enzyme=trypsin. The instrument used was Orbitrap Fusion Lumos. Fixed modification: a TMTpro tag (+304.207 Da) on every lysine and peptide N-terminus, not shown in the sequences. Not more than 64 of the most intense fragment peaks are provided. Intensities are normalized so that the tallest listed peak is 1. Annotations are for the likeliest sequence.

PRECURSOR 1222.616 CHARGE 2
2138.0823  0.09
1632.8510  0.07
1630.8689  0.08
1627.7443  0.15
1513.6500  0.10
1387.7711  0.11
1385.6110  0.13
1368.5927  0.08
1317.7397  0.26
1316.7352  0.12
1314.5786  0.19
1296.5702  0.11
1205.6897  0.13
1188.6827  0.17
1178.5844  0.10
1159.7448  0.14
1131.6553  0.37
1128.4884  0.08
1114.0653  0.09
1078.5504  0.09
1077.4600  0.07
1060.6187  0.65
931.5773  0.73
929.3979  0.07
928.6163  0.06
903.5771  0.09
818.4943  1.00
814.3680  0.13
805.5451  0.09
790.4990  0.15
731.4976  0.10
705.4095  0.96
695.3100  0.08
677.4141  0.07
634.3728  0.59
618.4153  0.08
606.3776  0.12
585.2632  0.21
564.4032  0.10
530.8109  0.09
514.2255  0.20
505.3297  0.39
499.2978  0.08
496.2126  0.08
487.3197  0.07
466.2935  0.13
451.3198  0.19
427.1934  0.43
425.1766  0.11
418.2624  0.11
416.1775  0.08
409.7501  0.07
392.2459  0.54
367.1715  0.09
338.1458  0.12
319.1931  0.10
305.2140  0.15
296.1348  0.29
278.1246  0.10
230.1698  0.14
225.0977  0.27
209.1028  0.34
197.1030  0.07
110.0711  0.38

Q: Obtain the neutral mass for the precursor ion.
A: 2443.217 Da, from (m/z − 1.00728) × 2.

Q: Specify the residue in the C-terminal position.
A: That is alanine (A).

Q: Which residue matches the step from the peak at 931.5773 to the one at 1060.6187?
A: The step is 129.0414; glutamate (E) has residue mass 129.0426 and matches it.

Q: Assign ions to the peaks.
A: y4 = 427.1934, y5 = 514.2255, y6 = 585.2632, y8 = 814.3680, y9 = 929.3979, y11 = 1128.4884, y15 = 1513.6500, b1 = 392.2459, b2 = 505.3297, b3 = 634.3728, b4 = 705.4095, b5 = 818.4943, b6 = 931.5773, b7 = 1060.6187, b8 = 1131.6553, b9 = 1188.6827, b10 = 1316.7352, b11 = 1387.7711, b13 = 1630.8689, y5-H2O = 496.2126, y7-H2O = 695.3100, b2-H2O = 487.3197, b18-NH3 = 2138.0823, a3 = 606.3776, a4 = 677.4141, a5 = 790.4990, a6 = 903.5771, internal-SH-CO = 197.1030, internal-HA = 209.1028, internal-SH = 225.0977, internal-ASH-H2O = 278.1246, internal-ASH = 296.1348, internal-HAE = 338.1458, internal-ASHA = 367.1715, internal-AQDT = 416.1775, internal-SHAE = 425.1766, H immonium = 110.0711, tag ion = 305.2140

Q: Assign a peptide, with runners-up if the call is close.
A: SIEALLEAGQAQDTQASHAEA (confidence 0.99)

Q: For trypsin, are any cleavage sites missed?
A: No missed cleavages.

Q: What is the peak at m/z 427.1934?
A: The ion y4 accounts for m/z 427.1934: the last 4 residues (HAEA), charge 1+.

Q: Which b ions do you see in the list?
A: b1, b2, b3, b4, b5, b6, b7, b8, b9, b10, b11 and b13.